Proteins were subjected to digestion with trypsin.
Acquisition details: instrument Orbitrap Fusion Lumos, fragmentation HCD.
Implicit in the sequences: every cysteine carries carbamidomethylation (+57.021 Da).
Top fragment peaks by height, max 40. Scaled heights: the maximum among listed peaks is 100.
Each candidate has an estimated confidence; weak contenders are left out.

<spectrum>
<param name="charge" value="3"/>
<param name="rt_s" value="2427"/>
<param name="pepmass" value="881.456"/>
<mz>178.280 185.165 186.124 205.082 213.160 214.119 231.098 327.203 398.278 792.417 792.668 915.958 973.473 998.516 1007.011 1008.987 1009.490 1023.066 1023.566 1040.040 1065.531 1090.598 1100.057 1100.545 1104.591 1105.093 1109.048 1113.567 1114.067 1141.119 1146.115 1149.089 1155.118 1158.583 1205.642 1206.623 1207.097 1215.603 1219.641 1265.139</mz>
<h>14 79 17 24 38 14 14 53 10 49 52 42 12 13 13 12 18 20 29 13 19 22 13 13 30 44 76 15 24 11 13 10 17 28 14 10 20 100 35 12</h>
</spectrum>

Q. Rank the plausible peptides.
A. {"IVNVSLADLRGGNRPNTGPLYTEAD": "confident, 99%"}

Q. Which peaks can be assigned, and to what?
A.
185.165	a2
186.124	internal-VN-CO
205.082	y2
213.160	b2
214.119	internal-VN
231.098	internal-TE
327.203	b3
915.958	y17++
973.473	y18++
1008.987	y19++
1009.490	y19++ M+1
1023.066	b20++
1023.566	b20++ M+1
1065.531	y20++
1104.591	b21++
1105.093	b21++ M+1
1109.048	y21++
1146.115	b22-H2O++
1155.118	b22++
1158.583	y22++
1207.097	y23-NH3++
1215.603	y23++
1219.641	b23++
1265.139	y24++

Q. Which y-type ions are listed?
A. y2, y17, y18, y19, y20, y21, y22, y23 and y24.

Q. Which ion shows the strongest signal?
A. Ion y23++ is the peak at m/z 1215.603: the last 23 residues (NVSLADLRGGNRPNTGPLYTEAD), charge 2+.